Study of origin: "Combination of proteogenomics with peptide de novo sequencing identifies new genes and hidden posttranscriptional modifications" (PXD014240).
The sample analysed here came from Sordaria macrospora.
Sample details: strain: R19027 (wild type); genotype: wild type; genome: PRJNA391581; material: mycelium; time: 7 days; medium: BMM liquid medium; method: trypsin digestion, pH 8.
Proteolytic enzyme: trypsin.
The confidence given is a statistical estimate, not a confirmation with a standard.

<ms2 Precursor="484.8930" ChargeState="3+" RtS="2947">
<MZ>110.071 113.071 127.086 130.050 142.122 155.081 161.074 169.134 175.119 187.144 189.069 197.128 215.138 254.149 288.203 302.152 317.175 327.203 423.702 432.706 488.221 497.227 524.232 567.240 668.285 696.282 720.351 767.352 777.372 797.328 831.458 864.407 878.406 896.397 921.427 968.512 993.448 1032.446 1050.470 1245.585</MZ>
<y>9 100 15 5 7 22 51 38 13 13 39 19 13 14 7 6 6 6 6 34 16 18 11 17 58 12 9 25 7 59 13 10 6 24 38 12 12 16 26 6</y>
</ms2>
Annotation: 175.119 y1; 288.203 y2; 696.282 y3; 797.328 y4; 896.397 y5; 993.448 y6; 497.227 y6^2; 1050.470 y7; 189.069 b2; 302.152 b3; 488.221 y6-18^2; 161.074 a2; 254.149 internal GPV
Putative peptide: GMLTGPVTC[+305.0682]LR
P(correct): 90%
Also possible: nothing close
Modifications: glutathionylation on C9 | Error: +0.1 ppm | Matched intensity: 36% | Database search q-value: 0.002